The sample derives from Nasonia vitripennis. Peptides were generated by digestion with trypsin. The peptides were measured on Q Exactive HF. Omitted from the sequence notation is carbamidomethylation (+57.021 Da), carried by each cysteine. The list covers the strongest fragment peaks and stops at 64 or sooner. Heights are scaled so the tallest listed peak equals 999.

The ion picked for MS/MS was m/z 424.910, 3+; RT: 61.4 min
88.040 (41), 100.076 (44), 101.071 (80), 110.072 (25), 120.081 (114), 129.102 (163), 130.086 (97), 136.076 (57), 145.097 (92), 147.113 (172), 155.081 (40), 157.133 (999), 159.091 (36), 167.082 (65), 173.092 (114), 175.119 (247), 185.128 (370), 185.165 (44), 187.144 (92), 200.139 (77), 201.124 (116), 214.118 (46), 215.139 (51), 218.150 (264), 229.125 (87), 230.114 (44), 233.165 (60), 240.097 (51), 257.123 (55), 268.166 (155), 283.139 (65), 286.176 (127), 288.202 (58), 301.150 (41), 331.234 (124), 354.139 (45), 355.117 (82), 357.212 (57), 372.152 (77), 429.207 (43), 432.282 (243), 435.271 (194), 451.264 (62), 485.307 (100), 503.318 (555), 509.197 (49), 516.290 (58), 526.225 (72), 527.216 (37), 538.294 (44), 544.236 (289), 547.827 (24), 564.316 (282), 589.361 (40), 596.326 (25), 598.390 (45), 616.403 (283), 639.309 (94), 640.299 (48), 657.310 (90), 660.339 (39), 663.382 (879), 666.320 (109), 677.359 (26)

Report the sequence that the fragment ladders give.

The neutral mass of the precursor (m/z 424.910, 3+) is 1271.708 Da.

Reading the y ions from the C-terminus, with water plus a proton (19.018) as the start:
y1 147.113: +128.095 = K
y2 218.150: +71.037 = A
y3 331.234: +113.084 = L/I
y4 432.282: +101.048 = T
y5 503.318: +71.036 = A
y6 616.403: +113.085 = L/I
Subtracting the last y ion from MH+: 656.31 = a gap of unknown composition

The b-ion series, read from the N-terminus, with a start of 1.007 (one proton):
b2 173.092: +172.085 = a mass that would fit A + T
b3 301.150: +128.058 = Q
b4 429.207: +128.057 = Q
b5 544.236: +115.029 = D

Given the precursor mass, the b ion at 544.236 and the y ion at 616.403 break bonds that are 113.08 apart: L/I

That gives <172.085>QQDLLATLAK; these steps do not settle the rest. Mass does not tell L from I, so L stands for either.

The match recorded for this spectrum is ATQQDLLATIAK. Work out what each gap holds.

AT weighs 172.085, for the gap of 172.085.
Calculated mass 1271.709 Da; observed 1271.708 Da.

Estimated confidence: 99%
Labelled peaks: [(147.11, "y1"), (218.15, "y2"), (331.23, "y3"), (432.28, "y4"), (503.32, "y5"), (616.40, "y6"), (173.09, "b2"), (301.15, "b3"), (429.21, "b4"), (544.24, "b5"), (129.10, "y1-H2O"), (130.09, "y1-NH3"), (200.14, "y2-H2O"), (201.12, "y2-NH3"), (485.31, "y5-H2O"), (598.39, "y6-H2O"), (155.08, "b2-H2O"), (283.14, "b3-H2O"), (526.23, "b5-H2O"), (639.31, "b6-H2O"), (640.30, "b6-NH3"), (145.10, "a2"), (268.17, "internal-LAT-H2O"), (286.18, "internal-LAT"), (357.21, "internal-ATIA"), (372.15, "internal-QQD"), (88.04, "Imm-D"), (101.07, "Imm-Q")]